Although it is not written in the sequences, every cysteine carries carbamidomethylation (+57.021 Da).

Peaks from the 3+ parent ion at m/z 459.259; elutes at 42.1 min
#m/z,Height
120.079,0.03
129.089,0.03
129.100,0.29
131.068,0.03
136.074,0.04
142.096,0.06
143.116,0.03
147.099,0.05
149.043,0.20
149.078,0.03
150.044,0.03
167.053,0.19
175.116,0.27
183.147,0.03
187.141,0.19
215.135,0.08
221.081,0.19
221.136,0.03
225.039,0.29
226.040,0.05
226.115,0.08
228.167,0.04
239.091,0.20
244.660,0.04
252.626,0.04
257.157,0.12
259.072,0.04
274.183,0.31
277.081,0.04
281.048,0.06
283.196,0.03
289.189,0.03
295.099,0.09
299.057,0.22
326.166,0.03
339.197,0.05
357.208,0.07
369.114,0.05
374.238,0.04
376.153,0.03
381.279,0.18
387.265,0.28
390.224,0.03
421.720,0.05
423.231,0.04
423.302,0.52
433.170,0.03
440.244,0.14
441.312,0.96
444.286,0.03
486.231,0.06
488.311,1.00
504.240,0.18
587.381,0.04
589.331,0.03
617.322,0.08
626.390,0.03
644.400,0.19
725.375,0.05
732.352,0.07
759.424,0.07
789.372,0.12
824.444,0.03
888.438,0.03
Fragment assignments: 175.116 is y1 | 228.167 is b2 | 244.660 is y4++ | 252.626 is b4++ | 257.157 is y2-NH3 | 274.183 is y2 | 339.197 is b3-H2O | 357.208 is b3 | 387.265 is y3 | 433.170 is int(M[Oxidation]LDG) | 440.244 is b4-CH4SO | 486.231 is b4-H2O | 488.311 is y4 | 504.240 is b4 | 587.381 is y5 | 589.331 is a5 | 617.322 is b5 | 626.390 is y6-H2O | 644.400 is y6 | 725.375 is b7-CH4SO | 732.352 is b6 | 759.424 is y7 | 789.372 is b7 | 824.444 is b8-CH4SO | 888.438 is b8
Peptide matches:
- KVEM[Oxidation]LDGVTIVR, probability 0.99
Modified residues: oxidation on M4; Elemental formula: C59H106N16O19S; Calculated monoisotopic mass: 1374.7541 Da; Intensity explained: 42%; Bonds covered: 10 of 11; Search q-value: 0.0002; Measured neutral mass: 1374.755 Da; Order not fixed by the main ion series: K1-V2

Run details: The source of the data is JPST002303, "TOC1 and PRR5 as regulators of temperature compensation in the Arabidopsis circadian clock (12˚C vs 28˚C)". The sample comes from Arabidopsis thaliana. Protein cleavage by trypsin. These are HCD spectra acquired on Orbitrap Exploris 480.